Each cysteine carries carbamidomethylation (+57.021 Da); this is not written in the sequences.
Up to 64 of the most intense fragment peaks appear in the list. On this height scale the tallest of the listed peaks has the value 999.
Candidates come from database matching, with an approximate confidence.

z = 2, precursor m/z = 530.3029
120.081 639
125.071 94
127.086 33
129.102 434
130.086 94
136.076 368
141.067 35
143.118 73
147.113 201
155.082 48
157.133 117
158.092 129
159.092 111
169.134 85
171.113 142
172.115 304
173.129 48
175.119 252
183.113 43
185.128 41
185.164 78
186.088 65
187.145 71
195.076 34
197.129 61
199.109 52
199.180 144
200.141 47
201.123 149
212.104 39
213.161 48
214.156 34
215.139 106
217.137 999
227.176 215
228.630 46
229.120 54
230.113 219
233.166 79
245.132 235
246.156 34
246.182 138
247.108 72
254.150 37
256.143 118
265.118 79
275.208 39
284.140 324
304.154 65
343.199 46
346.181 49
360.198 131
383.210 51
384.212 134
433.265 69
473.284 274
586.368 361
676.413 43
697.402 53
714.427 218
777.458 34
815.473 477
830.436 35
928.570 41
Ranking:
1) MLTQIINAR	99%
PTMs: none
Formula: C45H82N14O13S
Monoisotopic mass: 1058.5906 Da
Explained intensity: 37%
Bonds covered: 7 of 8
Precursor neutral mass: 1058.591 Da
Residues the ladder does not order: M1-L2
Labelled peaks:
mz,ion
158.092,y1-NH3+
175.119,y1+
217.137,a2+
228.630,y4-NH3++
245.132,b2+
246.156,y2+
343.199,internal-LTQ
346.181,b3+
360.198,y3+
473.284,y4+
586.368,y5+
697.402,y6-NH3+
714.427,y6+
815.473,y7+

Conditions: Proteolysis was carried out with trypsin. Spectra were recorded on Q Exactive HF using HCD fragmentation.